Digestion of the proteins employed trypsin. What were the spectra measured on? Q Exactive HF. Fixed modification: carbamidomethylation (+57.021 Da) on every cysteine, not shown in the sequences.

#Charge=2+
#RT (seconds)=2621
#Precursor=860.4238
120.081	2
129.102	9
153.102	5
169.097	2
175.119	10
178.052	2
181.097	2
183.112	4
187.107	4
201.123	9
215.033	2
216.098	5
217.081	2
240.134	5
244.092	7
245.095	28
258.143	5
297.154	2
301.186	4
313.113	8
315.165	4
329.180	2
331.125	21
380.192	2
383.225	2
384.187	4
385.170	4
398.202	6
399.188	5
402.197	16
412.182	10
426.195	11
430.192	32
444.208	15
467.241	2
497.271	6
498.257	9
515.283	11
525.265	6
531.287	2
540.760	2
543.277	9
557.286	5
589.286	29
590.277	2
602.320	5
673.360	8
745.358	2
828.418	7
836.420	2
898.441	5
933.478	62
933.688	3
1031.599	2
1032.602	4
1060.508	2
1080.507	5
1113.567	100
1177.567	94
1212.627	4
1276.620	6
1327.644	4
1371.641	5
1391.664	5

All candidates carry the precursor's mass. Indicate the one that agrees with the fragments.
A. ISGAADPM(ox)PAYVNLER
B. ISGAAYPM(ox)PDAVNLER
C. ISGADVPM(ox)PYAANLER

C fits best.

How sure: 99%
Fragment matches: 175.119: y(1) | 183.112: b(2)-H2O | 201.123: b(2) | 216.098: int. SGA | 240.134: b(3)-H2O | 244.092: int. GAD | 245.095: int. PM(ox) | 258.143: b(3) | 301.186: a(4) | 329.180: b(4) | 331.125: int. SGAD | 426.195: b(5)-H2O | 444.208: b(5) | 467.241: y(8)^2+ | 515.283: a(6) | 525.265: b(6)-H2O | 531.287: y(4) | 540.760: y(9)^2+ | 543.277: b(6) | 557.286: y(10)-CH4SO^2+ | 589.286: y(10)^2+ | 602.320: y(5) | 673.360: y(6) | 828.418: prec-CH4SO^2+ | 836.420: y(7) | 933.478: y(8) | 1080.507: y(9) | 1113.567: y(10)-CH4SO | 1177.567: y(10) | 1212.627: y(11)-CH4SO | 1276.620: y(11) | 1391.664: y(12)